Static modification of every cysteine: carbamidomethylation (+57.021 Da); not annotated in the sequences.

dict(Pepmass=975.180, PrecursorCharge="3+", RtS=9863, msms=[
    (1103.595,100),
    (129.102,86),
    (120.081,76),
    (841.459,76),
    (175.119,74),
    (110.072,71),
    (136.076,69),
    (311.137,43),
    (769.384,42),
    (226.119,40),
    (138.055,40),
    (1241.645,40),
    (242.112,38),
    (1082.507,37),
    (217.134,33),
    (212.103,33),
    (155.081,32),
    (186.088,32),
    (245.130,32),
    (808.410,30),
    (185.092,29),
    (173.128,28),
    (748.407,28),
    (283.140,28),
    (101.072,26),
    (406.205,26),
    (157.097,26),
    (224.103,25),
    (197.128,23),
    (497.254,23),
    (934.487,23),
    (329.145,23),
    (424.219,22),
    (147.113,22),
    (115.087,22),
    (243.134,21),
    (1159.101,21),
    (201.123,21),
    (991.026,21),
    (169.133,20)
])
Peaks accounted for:
mz,ion
175.119,y1
748.407,y14^2
841.459,y16^2
934.487,y18^2
991.026,y19^2
1103.595,y21^2
185.092,b2
242.112,b3
329.145,b4
1159.101,y22-17^2
224.103,b3-18
311.137,b4-18
424.219,b5-18
157.097,a2
155.081,internal PG
173.128,internal SI-28
201.123,internal SI
226.119,internal QP
101.072,imm Q
120.081,imm F
Suggested sequence: SPGSIFQPQLADVSPGLPAAQAQPSFRR as its M+1 isotope
Est. probability: 0.70
Competing matches: SPGSIFQ[Deamidated]PQLADVSPGLPAAQAQPSFRR, 0.15
A deamidated peptide is hard to tell from a heavier isotope of the unmodified one.
Source protein: Cullin-7 (CUL7, Q14999); Residues: 326-353; Organism: Homo sapiens; Precursor neutral mass: 2922.518 Da (M+1 peak)

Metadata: organism=Homo sapiens. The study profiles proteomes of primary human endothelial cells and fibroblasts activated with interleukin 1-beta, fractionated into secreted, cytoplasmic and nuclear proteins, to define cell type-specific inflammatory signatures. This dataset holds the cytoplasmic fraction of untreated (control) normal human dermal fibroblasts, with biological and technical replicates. Experimental condition: material: primary fibroblasts; treatment: untreated control; extract: cytoplasmic fraction; method: LC-MS/MS data-dependent, Q Exactive, label-free. Cleaved with trypsin. Which fragmentation method? HCD.